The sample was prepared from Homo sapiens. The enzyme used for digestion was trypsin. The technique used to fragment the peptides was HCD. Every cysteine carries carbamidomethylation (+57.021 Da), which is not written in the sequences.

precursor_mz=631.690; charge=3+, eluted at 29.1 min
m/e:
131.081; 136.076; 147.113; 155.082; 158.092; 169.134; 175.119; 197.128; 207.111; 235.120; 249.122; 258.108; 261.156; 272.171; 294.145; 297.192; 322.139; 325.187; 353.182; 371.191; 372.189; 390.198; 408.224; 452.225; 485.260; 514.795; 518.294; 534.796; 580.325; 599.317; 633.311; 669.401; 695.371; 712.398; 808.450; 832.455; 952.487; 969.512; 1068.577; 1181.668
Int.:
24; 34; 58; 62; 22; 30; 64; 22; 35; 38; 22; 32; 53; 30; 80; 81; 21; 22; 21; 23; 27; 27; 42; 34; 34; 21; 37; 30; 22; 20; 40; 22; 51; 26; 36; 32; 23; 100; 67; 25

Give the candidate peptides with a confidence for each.
[+43.0058]-KGLEQLLVGGSHLKENK
Posterior probability: 99%

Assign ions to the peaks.
131.081 is y2(2+) | 147.113 is y1 | 258.108 is int(EQ) | 261.156 is y2 | 325.187 is b3-NH3 | 353.182 is int(LEQ-H2O) | 371.191 is int(LEQ) | 372.189 is y3-H2O | 390.198 is y3 | 485.260 is y9(2+) | 518.294 is y4 | 534.796 is y10(2+) | 599.317 is b5 | 695.371 is b6-NH3 | 712.398 is b6 | 808.450 is b7-NH3 | 952.487 is y9-NH3 | 969.512 is y9 | 1068.577 is y10 | 1181.668 is y11

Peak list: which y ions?
y1, y2, y3, y4, y9, y10 and y11.

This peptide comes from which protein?
Collagen alpha-1(VI) chain (COL6A1, P12109), residues 135 to 151.